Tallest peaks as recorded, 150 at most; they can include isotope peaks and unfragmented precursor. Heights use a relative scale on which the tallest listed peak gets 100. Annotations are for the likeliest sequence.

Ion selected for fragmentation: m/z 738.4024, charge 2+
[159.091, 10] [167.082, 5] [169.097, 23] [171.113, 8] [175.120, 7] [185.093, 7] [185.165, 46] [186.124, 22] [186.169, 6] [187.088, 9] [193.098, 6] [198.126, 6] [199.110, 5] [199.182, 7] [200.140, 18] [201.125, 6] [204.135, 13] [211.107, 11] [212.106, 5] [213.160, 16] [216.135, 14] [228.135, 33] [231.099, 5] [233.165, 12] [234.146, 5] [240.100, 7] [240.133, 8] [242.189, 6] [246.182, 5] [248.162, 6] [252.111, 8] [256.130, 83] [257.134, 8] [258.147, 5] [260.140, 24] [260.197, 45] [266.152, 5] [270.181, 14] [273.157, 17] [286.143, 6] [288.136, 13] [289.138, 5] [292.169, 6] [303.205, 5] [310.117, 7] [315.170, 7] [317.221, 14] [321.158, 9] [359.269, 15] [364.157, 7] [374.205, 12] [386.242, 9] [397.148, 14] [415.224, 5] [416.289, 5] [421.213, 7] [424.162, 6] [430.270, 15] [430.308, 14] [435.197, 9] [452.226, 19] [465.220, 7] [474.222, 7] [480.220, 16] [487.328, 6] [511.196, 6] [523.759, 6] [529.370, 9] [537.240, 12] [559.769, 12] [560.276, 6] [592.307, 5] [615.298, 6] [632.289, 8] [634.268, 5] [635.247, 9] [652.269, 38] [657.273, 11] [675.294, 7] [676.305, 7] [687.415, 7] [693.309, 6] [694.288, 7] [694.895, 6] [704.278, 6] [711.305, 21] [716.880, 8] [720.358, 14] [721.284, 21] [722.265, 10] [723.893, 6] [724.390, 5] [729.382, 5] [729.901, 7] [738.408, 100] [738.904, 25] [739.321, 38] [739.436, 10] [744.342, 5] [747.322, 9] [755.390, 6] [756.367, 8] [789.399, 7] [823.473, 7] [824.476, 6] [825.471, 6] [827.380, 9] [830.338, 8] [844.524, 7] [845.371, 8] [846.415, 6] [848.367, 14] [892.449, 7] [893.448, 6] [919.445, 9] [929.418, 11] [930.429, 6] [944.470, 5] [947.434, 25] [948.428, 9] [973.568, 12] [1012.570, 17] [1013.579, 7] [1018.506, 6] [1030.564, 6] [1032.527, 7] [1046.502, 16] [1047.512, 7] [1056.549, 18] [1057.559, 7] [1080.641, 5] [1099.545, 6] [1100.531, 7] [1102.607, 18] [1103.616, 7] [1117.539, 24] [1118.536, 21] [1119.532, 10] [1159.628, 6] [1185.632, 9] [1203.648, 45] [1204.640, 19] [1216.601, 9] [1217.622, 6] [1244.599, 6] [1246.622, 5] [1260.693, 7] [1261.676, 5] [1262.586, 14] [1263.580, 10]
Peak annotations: 260.197 y2 +LK, 359.269 y3 +V, 430.308 y4 +A, 529.370 y5 +V, 844.524 y8 +DTV, 973.568 y9 +E, 1102.607 y10 +E, 1203.648 y11 +T, 694.895 y12 2+ +K(cam), 273.157 b2 +SK(cam), 374.205 b3 +T, 632.289 b5 +EE, 747.322 b6 +D, 848.367 b7 +T, 947.434 b8 +V, 474.222 b8 2+, 1046.502 b9 +V, 523.759 b9 2+, 1117.539 b10 +A, 1216.601 b11 +V, 242.189 y2-H2O, 1185.632 y11-H2O, 256.130 b2-NH3, 830.338 b7-H2O, 929.418 b8-H2O, 465.220 b8-H2O 2+, 1099.545 b10-H2O, 1100.531 b10-NH3, 919.445 a8, 1018.506 a9, 729.901 prec-NH3 2+, 738.408 prec 2+, 270.181 internal-VVA, 415.224 internal-DTVV, 257.134 b2-NH3 iso1, 738.904 prec 2+ iso1, 930.429 b8-H2O iso1, 1047.512 b9 iso1, 1103.616 y10 iso1, 1118.536 b10 iso1, 1119.532 b10 iso2, 1204.640 y11 iso1
Peptide candidates:
1) SK(cam)TEEDTVVAVLK	75%

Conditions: Species of origin: Bombyx mori. For digestion, trypsin was used. The instrument in this experiment was Orbitrap Exploris 480; ions were fragmented by HCD.